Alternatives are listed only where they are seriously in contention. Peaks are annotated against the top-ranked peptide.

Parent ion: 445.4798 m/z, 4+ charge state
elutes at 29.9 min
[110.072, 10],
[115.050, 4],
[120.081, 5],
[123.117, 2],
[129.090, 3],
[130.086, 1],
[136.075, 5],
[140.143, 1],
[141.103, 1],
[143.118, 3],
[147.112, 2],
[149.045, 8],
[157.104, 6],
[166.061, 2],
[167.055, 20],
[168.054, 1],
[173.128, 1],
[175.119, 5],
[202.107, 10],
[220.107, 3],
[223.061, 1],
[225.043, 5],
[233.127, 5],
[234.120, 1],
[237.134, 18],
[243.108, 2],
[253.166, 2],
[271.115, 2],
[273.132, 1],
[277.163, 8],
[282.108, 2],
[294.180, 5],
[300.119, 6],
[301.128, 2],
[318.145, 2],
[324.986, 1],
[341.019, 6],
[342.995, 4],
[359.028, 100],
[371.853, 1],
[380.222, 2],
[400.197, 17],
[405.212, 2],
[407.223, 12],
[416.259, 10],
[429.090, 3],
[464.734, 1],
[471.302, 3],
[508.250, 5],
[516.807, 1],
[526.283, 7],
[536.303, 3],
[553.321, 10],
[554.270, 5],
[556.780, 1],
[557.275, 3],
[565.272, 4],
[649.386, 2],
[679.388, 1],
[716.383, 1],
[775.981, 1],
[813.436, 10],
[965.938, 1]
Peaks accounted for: 175.12 y1; 416.26 y4; 553.32 y5; 277.16 y5²⁺; 716.38 y6; 813.44 y7; 407.22 y7²⁺; 464.73 y8²⁺; 508.25 y9²⁺; 556.78 y10²⁺; 237.13 b2; 400.20 b3; 554.27 b5; 282.11 int(PSD-H2O); 300.12 int(PSD); 318.15 int(YPG); 110.07 Imm-H; 136.08 Imm-Y
Proposed sequence: VHYPGLPSDPYHGIAR
Probability: 0.99
PTMs: none; Formula: C82H119N23O22; Calculated mass: 1777.8900 Da; Matched intensity: 35%; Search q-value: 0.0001; From protein: Cystathionine gamma-lyase (Gamma-cystathionase) (PF1266, Q8U1E2); Species: Pyrococcus furiosus; Measured neutral mass: 1777.890 Da; Order not fixed by the main ion series: V1-H2, P4-G5, G13-A15

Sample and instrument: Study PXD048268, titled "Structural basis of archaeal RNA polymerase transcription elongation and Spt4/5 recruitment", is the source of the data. The sample material stems from Pyrococcus furiosus. Sample conditions: material: His-tag affinity eluate from cell lysate; genotype: His-tagged rpoD (RNA polymerase subunit D); treatment: pulldown bait: His-tagged RNA polymerase; time: 12 hours growth; medium: half-strength SME with yeast extract, peptone, pyruvate; setting: 95 °C, anaerobic. The digesting enzyme was trypsin. Spectra were acquired on Q Exactive HF.